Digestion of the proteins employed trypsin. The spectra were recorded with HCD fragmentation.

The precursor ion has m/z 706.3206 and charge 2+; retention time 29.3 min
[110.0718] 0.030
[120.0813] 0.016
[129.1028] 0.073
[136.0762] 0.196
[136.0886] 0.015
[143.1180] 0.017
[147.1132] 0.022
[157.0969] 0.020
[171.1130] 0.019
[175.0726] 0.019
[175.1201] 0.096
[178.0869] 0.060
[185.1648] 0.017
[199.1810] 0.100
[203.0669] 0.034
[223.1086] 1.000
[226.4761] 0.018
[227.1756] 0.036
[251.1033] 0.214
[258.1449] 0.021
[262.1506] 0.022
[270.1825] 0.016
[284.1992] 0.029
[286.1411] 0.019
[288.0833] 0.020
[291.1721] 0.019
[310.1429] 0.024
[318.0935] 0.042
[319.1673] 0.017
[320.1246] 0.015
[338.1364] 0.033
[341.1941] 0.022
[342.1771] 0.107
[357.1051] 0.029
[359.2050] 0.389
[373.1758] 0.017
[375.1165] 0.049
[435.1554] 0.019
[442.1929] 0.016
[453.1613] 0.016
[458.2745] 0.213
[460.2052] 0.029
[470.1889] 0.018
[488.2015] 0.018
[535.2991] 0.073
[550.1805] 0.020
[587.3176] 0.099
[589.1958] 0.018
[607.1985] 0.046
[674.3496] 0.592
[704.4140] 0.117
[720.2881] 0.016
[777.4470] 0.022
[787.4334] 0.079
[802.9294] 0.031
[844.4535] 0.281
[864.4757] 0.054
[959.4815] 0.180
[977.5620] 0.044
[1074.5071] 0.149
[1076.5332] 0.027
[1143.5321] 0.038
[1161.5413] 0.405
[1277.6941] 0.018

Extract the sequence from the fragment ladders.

Precursor: m/z 706.3206; charge: 2+; neutral mass: 1410.627 Da.

The y-ion series, read from the C-terminus, with a start of 19.018 (water plus a proton):
y1 175.1201: +156.1023 = R
y2 262.1506: +87.0305 = S
y3 359.2050: +97.0544 = P
y4 458.2745: +99.0695 = V
y5 587.3176: +129.0431 = E
y6 674.3496: +87.0320 = S
y7 787.4334: +113.0838 = L/I
y8 844.4535: +57.0201 = G
y9 959.4815: +115.0280 = D
y10 1074.5071: +115.0256 = D
y11 1161.5413: +87.0342 = S
From the last y ion to the whole peptide (MH+): 250.09 = possibly C + F, or S + Y

b ions read from the N-terminal end; the starting point is a proton (1.007):
b2 251.1033: +250.0960 = possibly C + F, or S + Y
b3 338.1364: +87.0331 = S
b4 453.1613: +115.0249 = D

Partial sequence: {250.0960}SDDGLSEVPSR. L = Leu or Ile.

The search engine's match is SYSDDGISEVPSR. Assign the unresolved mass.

250.0960: SY, 250.095 by calculation
Calculated mass 1410.626 Da; observed 1410.627 Da.

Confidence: firm, 99%
Labelled peaks: 136.08 = immonium Y, 143.12 = int. GI-CO, 171.11 = int. GI, 175.07 = int. SD-CO, 175.12 = y1, 203.07 = int. SD, 223.11 = a2, 251.10 = b2, 258.14 = int. GIS, 262.15 = y2, 286.14 = int. DGI, 288.08 = int. DDG, 310.14 = a3, 318.09 = int. SDD, 320.12 = b3-H2O, 338.14 = b3, 341.19 = y3-H2O, 342.18 = y3-NH3, 359.21 = y3, 373.18 = int. DGIS, 375.12 = int. SDDG, 435.16 = b4-H2O, 453.16 = b4, 458.27 = y4, 550.18 = b5-H2O, 587.32 = y5, 607.20 = b6-H2O, 674.35 = y6, 720.29 = b7-H2O, 787.43 = y7, 844.45 = y8, 959.48 = y9, 1074.51 = y10, 1143.53 = y11-H2O, 1161.54 = y11
Likely co-fragmented peptide: IIGVEPTESNVLSGGKPGPHK/3 at m/z 706.05, with 147.11 = y1, 227.18 = b2, 284.20 = b3, 535.30 = y5, 864.48 = y9, 977.56 = y10, 1277.69 = y13